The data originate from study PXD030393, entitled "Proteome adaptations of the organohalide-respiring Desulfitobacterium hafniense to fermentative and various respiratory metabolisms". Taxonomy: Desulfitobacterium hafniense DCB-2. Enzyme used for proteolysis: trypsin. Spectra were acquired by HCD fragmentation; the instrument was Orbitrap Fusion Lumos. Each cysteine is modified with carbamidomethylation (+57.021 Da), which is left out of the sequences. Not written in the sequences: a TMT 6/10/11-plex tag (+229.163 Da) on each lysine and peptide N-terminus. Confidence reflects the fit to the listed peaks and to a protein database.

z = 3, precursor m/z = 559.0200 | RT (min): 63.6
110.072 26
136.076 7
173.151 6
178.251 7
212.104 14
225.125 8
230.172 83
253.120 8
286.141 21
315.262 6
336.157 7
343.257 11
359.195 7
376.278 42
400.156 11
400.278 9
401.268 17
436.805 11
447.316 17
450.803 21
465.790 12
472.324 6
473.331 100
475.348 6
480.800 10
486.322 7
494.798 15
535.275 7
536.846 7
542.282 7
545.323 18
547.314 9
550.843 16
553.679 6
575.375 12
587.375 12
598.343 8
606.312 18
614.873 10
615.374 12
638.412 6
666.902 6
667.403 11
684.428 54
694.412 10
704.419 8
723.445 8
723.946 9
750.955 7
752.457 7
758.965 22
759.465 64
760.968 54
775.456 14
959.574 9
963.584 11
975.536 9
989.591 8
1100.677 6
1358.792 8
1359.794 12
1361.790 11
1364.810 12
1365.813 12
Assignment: LKAEAEQAK (99%)
Modifications: only the fixed ones
Chemical formula: C66[13C]12H134N15[15N]3O21
Theoretical neutral mass: 1674.0285 Da
Precursor error: +5.8 ppm
Cleavages seen: 7 of 8
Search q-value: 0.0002
Protein's organism: Desulfitobacterium hafniense
Observed mass: 1674.038 Da
Order taken from the database: A3-E4
Peak assignments:
110.072 26 unknown
136.076 7 unknown
173.151 6 unknown
178.251 7 unknown
212.104 14 unknown
225.125 8 unknown
230.172 83 tag ion
253.120 8 unknown
286.141 21 unknown
315.262 6 a1
336.157 7 unknown
343.257 11 b1
359.195 7 unknown
376.278 42 y1
400.156 11 unknown
400.278 9 unknown
401.268 17 unknown
436.805 11 unknown
447.316 17 y2
450.803 21 b4^2
465.790 12 unknown
472.324 6 unknown
473.331 100 unknown
475.348 6 unknown
480.800 10 unknown
486.322 7 b5^2
494.798 15 unknown
535.275 7 unknown
536.846 7 unknown
542.282 7 unknown
545.323 18 unknown
547.314 9 unknown
550.843 16 b6^2
553.679 6 unknown
575.375 12 y3
587.375 12 unknown
598.343 8 unknown
606.312 18 unknown
614.873 10 b7^2
615.374 12 b7^2 iso1
638.412 6 unknown
666.902 6 y8^2
667.403 11 unknown
684.428 54 unknown
694.412 10 unknown
704.419 8 y4
723.445 8 unknown
723.946 9 unknown
750.955 7 unknown
752.457 7 unknown
758.965 22 unknown
759.465 64 unknown
760.968 54 unknown
775.456 14 y5
959.574 9 unknown
963.584 11 unknown
975.536 9 y7
989.591 8 unknown
1100.677 6 b6
1358.792 8 unknown
1359.794 12 unknown
1361.790 11 unknown
1364.810 12 unknown
1365.813 12 unknown